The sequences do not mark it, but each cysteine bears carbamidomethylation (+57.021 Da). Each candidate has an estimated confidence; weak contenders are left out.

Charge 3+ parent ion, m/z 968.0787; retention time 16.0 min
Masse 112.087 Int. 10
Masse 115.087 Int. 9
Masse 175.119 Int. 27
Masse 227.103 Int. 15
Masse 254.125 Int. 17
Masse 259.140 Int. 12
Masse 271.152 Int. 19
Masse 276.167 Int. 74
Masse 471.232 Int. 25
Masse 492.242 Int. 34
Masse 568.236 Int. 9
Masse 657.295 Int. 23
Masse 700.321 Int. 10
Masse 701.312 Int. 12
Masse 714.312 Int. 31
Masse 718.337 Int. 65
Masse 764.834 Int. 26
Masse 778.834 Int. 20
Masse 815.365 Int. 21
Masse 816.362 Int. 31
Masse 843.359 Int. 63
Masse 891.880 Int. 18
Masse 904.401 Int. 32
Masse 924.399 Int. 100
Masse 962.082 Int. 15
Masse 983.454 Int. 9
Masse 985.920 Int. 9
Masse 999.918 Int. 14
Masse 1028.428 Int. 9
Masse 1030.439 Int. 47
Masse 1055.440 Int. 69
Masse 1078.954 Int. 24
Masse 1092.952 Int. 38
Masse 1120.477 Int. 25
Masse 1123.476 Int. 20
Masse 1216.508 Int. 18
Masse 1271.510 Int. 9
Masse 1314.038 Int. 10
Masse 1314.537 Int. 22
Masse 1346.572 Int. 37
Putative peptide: GGRAEGEGEPDSEREPESEGEPESETR
How sure: confident, 99%
Other possibilities: none
Mods: none
Chemical formula: C113H176N36O54
Mass error: +0.3 ppm
Residues the ladder does not order: G1-R3, A4-E5, G6-E7, P10-D11, S12-E13, R14-E15, P16-E17, S18-E19, P22-E23, S24-E25
Peaks accounted for: 175.119 [y(1)], 276.167 [y(2)], 492.242 [y(4)], 718.337 [y(6)], 904.401 [y(8)], 1120.477 [y(10)], 1346.572 [y(12)], 816.362 [y(14)²⁺], 924.399 [y(16)²⁺], 1030.439 [y(18)²⁺], 1123.476 [y(20)²⁺], 1216.508 [y(22)²⁺], 271.152 [b(3)], 471.232 [b(5)], 657.295 [b(7)], 714.312 [b(8)], 843.359 [b(9)], 1055.440 [b(11)], 1271.510 [b(13)], 778.834 [b(15)²⁺], 891.880 [b(17)²⁺], 999.918 [b(19)²⁺], 1028.428 [b(20)²⁺], 1092.952 [b(21)²⁺], 1314.038 [b(25)²⁺], 259.140 [y(2)-NH3], 700.321 [y(6)-H2O], 701.312 [y(6)-NH3], 254.125 [b(3)-NH3], 815.365 [a(9)], 962.082 [precursor-H2O³⁺], 227.103 [int(EP)], 112.087 [R-NH3 immonium], 1314.537 [b(25)²⁺+i]

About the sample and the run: Sample details: run type: standard. The fragmentation method was HCD. The peptides are synthetic standards.